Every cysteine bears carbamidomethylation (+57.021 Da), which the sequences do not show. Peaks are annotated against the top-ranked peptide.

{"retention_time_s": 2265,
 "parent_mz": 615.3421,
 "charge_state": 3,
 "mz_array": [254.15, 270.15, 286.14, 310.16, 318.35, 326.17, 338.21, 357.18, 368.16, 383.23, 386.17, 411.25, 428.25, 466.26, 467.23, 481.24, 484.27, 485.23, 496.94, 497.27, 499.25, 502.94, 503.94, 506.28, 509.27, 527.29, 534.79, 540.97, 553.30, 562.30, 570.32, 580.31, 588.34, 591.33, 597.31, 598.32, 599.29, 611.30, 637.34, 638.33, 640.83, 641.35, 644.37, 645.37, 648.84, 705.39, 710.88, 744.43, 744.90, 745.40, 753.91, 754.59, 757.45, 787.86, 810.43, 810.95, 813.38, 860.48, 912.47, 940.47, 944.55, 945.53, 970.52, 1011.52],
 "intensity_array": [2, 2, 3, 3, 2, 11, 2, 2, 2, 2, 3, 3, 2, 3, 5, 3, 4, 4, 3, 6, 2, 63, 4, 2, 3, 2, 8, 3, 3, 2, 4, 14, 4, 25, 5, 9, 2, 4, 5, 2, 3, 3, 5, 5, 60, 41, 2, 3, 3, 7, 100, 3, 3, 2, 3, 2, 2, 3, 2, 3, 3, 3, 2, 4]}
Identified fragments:
637.34	y5+
534.79	y8++
591.33	y9++
648.84	y10++
705.39	y11++
753.91	y12++
502.94	y12+++
338.21	b3+
744.90	y12-H2O++
745.40	y12-NH3++
326.17	int(PLD)
Top hit: [Gln->pyro-Glu]-QLLPLDLFQRPEHVR
Reliability: secure
Mods: cyclisation to pyroglutamate on the N-terminus; Elemental formula: C85H134N24O22; Calculated monoisotopic mass: 1843.0105 Da; Explained intensity: 65%; Cleavages seen: 6 of 14; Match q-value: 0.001; Residues whose order the peaks leave open: Q1-L3, F8-R10, P11-R15

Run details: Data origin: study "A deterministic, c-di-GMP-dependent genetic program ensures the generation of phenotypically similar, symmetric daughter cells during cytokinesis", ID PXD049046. Species: Myxococcus xanthus. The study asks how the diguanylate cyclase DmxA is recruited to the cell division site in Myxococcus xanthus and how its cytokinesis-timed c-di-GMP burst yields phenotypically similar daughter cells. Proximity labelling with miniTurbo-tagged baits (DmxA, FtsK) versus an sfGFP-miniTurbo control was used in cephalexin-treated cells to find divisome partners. Sample details: material: cells; treatment: biotin 100 µM and cephalexin 35 µg/ml; time: 4 h; medium: 1% CTT liquid medium; extract: streptavidin enrichment of biotinylated proteins, on-bead tryptic digest. The proteins were cleaved with trypsin. The peptide ions were fragmented by HCD; the mass spectrometer was Orbitrap Exploris 480.